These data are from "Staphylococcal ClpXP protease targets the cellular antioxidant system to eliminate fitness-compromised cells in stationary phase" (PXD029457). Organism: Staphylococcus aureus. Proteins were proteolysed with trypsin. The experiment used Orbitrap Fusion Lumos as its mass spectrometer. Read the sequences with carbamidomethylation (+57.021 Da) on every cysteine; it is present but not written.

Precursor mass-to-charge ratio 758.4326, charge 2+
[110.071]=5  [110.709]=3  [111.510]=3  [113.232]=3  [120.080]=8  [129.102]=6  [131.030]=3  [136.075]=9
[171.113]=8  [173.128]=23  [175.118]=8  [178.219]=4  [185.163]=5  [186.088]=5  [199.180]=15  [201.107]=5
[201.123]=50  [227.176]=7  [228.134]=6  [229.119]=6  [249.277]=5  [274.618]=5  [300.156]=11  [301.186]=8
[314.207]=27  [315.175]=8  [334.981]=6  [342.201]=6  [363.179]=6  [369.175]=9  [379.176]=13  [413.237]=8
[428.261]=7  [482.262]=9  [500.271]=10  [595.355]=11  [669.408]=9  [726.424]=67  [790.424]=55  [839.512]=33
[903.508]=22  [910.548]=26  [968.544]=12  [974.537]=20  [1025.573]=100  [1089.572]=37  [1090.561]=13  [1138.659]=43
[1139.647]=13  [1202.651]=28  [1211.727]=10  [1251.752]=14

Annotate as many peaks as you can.
* 173.128 = a2
* 175.118 = y1
* 201.123 = b2
* 300.156 = int IDA
* 314.207 = b3
* 315.175 = y3-CH4SO
* 342.201 = int IID
* 379.176 = y3
* 413.237 = int IIDA
* 428.261 = y4-CH4SO
* 669.408 = y6-CH4SO
* 726.424 = y7-CH4SO
* 790.424 = y7
* 839.512 = y8-CH4SO
* 903.508 = y8
* 910.548 = y9-CH4SO
* 974.537 = y9
* 1025.573 = y10-CH4SO
* 1089.572 = y10
* 1138.659 = y11-CH4SO
* 1202.651 = y11

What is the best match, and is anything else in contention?
SIIIDAIGQLIGM(ox)R, 99%

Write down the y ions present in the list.
y1, y3, y7, y8, y9, y10 and y11.

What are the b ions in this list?
b2 and b3.